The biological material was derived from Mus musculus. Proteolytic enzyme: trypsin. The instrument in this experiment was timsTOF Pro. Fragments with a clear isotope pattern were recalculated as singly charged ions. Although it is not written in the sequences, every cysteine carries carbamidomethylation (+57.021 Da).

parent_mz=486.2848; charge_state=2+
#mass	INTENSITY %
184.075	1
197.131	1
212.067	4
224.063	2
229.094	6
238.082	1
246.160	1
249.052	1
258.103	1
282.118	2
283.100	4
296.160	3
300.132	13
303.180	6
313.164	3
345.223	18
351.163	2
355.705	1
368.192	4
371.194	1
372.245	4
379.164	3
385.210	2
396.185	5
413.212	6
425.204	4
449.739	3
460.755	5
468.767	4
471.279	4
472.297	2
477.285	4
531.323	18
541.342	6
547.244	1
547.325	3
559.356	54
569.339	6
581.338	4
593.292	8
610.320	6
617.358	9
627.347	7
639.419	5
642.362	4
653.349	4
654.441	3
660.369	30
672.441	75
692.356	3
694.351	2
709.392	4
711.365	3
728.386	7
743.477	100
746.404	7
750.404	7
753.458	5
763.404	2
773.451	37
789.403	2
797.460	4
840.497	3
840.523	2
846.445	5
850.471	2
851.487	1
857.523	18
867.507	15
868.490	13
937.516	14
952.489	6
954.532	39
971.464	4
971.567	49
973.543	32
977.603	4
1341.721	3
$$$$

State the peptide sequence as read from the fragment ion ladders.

The precursor m/z of 486.2848 at charge 2+ translates to a neutral mass of 970.555 Da.

y ions read from the C-terminal end; the starting point is water plus a proton (19.018):
y2 246.160: +227.142 = maybe A + R, or L/I + N, or Q + V; order not shown
y3 345.223: +99.063 = V
y ion 559.356: +214.133 = maybe L/I + T; order not shown
y ion 672.441: +113.085 = L/I
y ion 743.477: +71.036 = A
y ion 857.523: +114.046 = N
Whole peptide (MH+) minus the last y ion: 114.04 = N

b series | from N-terminus | start H+ (1.007):
b2 229.094: +228.087 = maybe M + P, or N + N; order not shown
b3 300.132: +71.038 = A
b4 413.212: +113.080 = L/I
b ion 627.347: +214.135 = maybe L/I + T; order not shown
b ion 797.460: +170.113 = maybe A + V, or G + L/I; order not shown
Whole peptide (MH+, less water) minus the last b ion: 156.09 = R

Joining the ladders at b 797.460 and y 246.160: 71.05 = A

That gives NNAL[gap 214.135]VAR; these steps do not settle the rest. Mass does not tell L from I, so L stands for either.

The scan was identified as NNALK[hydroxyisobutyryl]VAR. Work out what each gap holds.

Gap 214.135 -> K[hydroxyisobutyryl] (214.132)
The whole peptide comes to 970.556 Da, against 970.555 measured.

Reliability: good, 90%
Fragment annotation:
mz,ion
743.48,y6
672.44,y5
559.36,y4
971.57,prec
345.22,y3
857.52,y7
300.13,b3
627.35,b5
229.09,b2
610.32,b5-NH3
413.21,b4
541.34,y4-H2O
396.19,b4-NH3
283.10,b3-NH3
372.25,y6++
797.46,b7
477.29,prec-H2O++
212.07,b2-NH3
709.39,b6-NH3
840.50,y7-NH3
282.12,b3-H2O
246.16,y2